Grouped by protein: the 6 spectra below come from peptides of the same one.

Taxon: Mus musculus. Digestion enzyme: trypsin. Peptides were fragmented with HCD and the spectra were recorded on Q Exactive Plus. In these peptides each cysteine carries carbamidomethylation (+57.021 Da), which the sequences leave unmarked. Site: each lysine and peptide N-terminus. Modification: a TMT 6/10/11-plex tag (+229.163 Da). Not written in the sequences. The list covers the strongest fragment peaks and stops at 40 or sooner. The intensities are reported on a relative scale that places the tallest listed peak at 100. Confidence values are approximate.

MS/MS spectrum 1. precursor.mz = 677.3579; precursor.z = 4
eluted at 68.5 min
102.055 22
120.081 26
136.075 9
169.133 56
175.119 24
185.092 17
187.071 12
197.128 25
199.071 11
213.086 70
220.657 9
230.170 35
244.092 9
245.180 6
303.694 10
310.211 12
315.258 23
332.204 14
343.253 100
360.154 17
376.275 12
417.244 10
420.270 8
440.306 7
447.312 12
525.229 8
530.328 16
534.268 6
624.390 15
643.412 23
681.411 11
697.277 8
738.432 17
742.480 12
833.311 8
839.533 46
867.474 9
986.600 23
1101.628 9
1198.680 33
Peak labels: 175.119 = y1 +R | 417.244 = y3 +LE | 530.328 = y4 +L | 643.412 = y5 +L | 742.480 = y6 +V | 839.533 = y7 +P | 420.270 = y7 2+ | 986.600 = y8 +F | 1101.628 = y9 +D | 1198.680 = y10 +P | 343.253 = b1 +I | 440.306 = b2 +P | 624.390 = b4 +PS | 681.411 = b5 +G | 738.432 = b6 +G | 867.474 = b7 +E | 315.258 = a1 | 169.133 = internal PV-CO | 185.092 = internal PS | 187.071 = internal GE | 197.128 = internal PV | 213.086 = internal PD | 244.092 = internal GGE | 310.211 = internal PVL | 360.154 = internal PDF | 525.229 = internal PPSGGE | 102.055 = Imm-E | 120.081 = Imm-F | 230.170 = intact tag
Possible identities:
#1 IPPSGGEGDGSEPVPDFPVLLLER (almost certain, 99%)

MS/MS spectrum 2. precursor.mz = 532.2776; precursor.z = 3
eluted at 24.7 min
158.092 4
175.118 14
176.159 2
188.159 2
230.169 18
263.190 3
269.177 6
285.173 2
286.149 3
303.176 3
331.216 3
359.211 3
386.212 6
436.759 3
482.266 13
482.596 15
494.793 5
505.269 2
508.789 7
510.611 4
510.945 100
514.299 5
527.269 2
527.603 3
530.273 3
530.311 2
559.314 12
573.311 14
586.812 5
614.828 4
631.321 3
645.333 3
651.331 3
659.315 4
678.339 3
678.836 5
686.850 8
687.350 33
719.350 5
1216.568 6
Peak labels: 175.118 = y1 +R | 303.176 = y2 +Q | 359.211 = b1 +E | 530.273 = b3 +GN | 659.315 = b4 +E | 508.789 = b5 2+ +K | 573.311 = b6 2+ +E | 158.092 = y1-NH3 | 286.149 = y2-NH3 | 386.212 = y3-CH4SO | 331.216 = a1 | 631.321 = a4 | 510.945 = precursor-CH4SO 3+ | 230.169 = intact tag
Possible identities:
#1 EGNEKEM(ox)QR (almost certain, 99%)

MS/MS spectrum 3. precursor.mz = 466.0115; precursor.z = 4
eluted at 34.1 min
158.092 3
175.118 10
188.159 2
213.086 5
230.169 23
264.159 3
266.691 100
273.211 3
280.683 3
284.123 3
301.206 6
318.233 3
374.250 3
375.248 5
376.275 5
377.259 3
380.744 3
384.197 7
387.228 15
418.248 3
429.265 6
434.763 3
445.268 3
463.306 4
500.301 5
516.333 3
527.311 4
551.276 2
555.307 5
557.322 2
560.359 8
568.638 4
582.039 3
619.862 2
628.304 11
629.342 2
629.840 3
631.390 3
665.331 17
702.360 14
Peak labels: 175.118 = y1 +R | 266.691 = y2 2+ +K | 380.744 = y4 2+ +ID | 445.268 = y5 2+ +E | 387.228 = y7 3+ +NR | 301.206 = b1 +A | 429.265 = b2 +Q | 500.301 = b3 +A | 702.360 = b5 +SD | 551.276 = b8 2+ +NRE | 665.331 = b10 2+ +ID | 158.092 = y1-NH3 | 629.342 = y8-NH3 2+ | 273.211 = a1 | 230.169 = intact tag | 629.840 = y8-NH3 2+ M+1
Possible identities:
#1 AQASDNREIDKR (almost certain, 99%)

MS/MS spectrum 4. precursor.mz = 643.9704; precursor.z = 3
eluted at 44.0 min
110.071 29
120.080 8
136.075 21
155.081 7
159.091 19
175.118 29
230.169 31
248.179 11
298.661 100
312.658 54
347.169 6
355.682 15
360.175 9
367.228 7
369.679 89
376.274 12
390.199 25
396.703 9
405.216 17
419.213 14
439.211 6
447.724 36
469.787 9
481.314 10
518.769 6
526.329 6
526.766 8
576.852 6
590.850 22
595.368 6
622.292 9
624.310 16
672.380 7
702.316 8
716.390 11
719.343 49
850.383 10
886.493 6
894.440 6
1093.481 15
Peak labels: 175.118 = y1 +R | 622.292 = y5 | 719.343 = y6 +P | 360.175 = y6 2+ | 850.383 = y7 +M | 1093.481 = y9 +GW | 390.199 = b1 +C | 624.310 = b3 +PH | 312.658 = b3 2+ | 369.679 = b4 2+ +N | 419.213 = b5 2+ +V | 894.440 = b6 +G | 447.724 = b6 2+ | 702.316 = y6-NH3 | 439.211 = b6-NH3 2+ | 155.081 = internal PG | 110.071 = Imm-H | 120.080 = Imm-F | 159.091 = Imm-W | 230.169 = intact tag
Possible identities:
#1 CPHNVGWMPGFNER (almost certain, 99%)

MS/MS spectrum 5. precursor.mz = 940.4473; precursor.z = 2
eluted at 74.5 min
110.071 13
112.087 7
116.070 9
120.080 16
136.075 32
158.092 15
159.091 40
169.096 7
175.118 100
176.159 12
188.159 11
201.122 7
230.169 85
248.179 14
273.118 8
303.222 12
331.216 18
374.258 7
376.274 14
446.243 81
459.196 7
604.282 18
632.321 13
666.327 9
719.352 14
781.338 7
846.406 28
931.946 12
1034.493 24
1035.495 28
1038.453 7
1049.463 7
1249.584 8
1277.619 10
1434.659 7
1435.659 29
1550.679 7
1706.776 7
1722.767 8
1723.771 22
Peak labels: 175.118 = y1 +R | 604.282 = y4 +QWD | 846.406 = y6 +LE | 1434.659 = y11 | 331.216 = b1 +T | 446.243 = b2 +D | 632.321 = b3 +W | 719.352 = b4 +S | 1034.493 = b7 +LSD | 158.092 = y1-NH3 | 273.118 = y2-NH3 | 459.196 = y3-NH3 | 303.222 = a1 | 931.946 = precursor-NH3 2+ | 201.122 = internal SL | 112.087 = Imm-R-NH3 | 159.091 = Imm-W | 230.169 = intact tag | 1035.495 = b7 M+1
Possible identities:
#1 TDWSLSDLEQWDR (almost certain, 99%)

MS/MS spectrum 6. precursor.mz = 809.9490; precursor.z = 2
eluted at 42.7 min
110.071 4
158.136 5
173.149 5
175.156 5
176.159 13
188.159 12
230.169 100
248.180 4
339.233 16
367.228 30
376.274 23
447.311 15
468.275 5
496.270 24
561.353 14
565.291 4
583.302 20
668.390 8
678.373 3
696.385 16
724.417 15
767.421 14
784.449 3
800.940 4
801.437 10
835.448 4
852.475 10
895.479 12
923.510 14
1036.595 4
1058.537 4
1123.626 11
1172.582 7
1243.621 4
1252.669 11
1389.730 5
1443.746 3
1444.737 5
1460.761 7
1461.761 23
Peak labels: 376.274 = y1 +K | 447.311 = y2 +A | 561.353 = y3 +N | 724.417 = y4 +Y | 852.475 = y5 +Q | 923.510 = y6 +A | 1036.595 = y7 +L | 1123.626 = y8 +S | 1252.669 = y9 +E | 367.228 = b1 +H | 496.270 = b2 +E | 583.302 = b3 +S | 696.385 = b4 +L | 767.421 = b5 +A | 895.479 = b6 +Q | 1058.537 = b7 +Y | 1172.582 = b8 +N | 1243.621 = b9 +A | 835.448 = y5-NH3 | 565.291 = b3-H2O | 678.373 = b4-H2O | 339.233 = a1 | 468.275 = a2 | 668.390 = a4 | 800.940 = precursor-H2O 2+ | 801.437 = precursor-NH3 2+ | 110.071 = Imm-H | 230.169 = intact tag
Possible identities:
#1 HESLAQYNAK (almost certain, 99%)

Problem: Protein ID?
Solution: Phosphatidylinositol 3-kinase regulatory subunit beta (Pik3r2, O08908).

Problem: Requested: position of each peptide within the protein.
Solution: CPHNVGWMPGFNER (50-63), TDWSLSDLEQWDR (155-167), IPPSGGEGDGSEPVPDFPVLLLER (257-280), HESLAQYNAK (401-410), EGNEKEMQR (506-514), AQASDNREIDKR (542-553).

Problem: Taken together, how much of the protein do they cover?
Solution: The peptides include 82 of the 722 residues of the protein (11%).